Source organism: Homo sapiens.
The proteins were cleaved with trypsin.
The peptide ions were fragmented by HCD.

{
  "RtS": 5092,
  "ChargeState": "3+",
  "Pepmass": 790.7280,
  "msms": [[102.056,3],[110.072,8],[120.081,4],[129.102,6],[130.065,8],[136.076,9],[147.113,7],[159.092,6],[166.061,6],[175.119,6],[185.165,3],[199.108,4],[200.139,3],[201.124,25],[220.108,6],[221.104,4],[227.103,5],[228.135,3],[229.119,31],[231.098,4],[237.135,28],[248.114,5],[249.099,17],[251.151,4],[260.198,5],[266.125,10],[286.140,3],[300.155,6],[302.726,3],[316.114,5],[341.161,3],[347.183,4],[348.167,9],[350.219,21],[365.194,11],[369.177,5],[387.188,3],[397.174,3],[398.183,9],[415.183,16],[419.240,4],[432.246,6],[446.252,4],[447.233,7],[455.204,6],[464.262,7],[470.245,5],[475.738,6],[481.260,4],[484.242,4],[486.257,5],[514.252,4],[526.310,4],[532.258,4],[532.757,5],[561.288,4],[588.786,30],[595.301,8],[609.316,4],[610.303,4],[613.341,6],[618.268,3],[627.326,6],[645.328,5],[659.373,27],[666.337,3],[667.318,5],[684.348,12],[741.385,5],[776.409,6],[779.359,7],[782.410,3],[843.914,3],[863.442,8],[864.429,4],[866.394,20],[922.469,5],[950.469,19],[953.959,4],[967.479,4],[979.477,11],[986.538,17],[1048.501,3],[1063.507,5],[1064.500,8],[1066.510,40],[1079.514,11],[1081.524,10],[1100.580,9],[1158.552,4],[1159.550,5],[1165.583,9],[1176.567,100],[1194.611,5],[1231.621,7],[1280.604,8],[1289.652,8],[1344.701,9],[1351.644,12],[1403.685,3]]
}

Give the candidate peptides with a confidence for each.
QHVVYGPWNLPQ[Deamidated]SSYSHLTR
Certainty: 99%

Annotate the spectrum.
1176.57  y10
588.79  y10++
950.47  y8
249.10  b2-NH3
684.35  b6
365.19  b3
1079.51  y9
266.13  b2
1081.52  b9
136.08  immonium Y
398.18  PWN internal
348.17  b3-NH3
1064.50  b9-NH3
110.07  immonium H
863.44  y7
1289.65  y11
447.23  b4-NH3
464.26  b4
159.09  immonium W
175.12  y1
613.34  y5
455.20  GPWN internal
776.41  y6
627.33  b5
475.74  y8++
248.11  b2-H2O
645.33  y11++
227.10  PQ[Deamidated] internal
1063.51  b9-H2O
667.32  b6-NH3
532.76  b9-NH3++
1159.55  y10-H2O isotope
1194.61  b10
532.26  b9-H2O++
199.11  PQ[Deamidated]-CO internal
446.25  b4-H2O
967.48  b8
347.18  b3-H2O
526.31  y4
610.30  b5-NH3
1158.55  y10-H2O
609.32  b5-H2O
953.96  y16++
251.15  HL internal
484.24  b8++
843.91  y14++
666.34  b6-H2O
200.14  NL-CO internal
1403.69  y12
341.16  GPW internal
228.14  NL internal
Likely also present: VHLMNPMVPGLTGSK (2+, m/z 790.92): y1 147.11, b2 237.14, b3 350.22, b4 481.26, b5 595.30, y7 659.37, b8 922.47, y10 986.54, y11 1100.58, y12 1231.62, y13 1344.70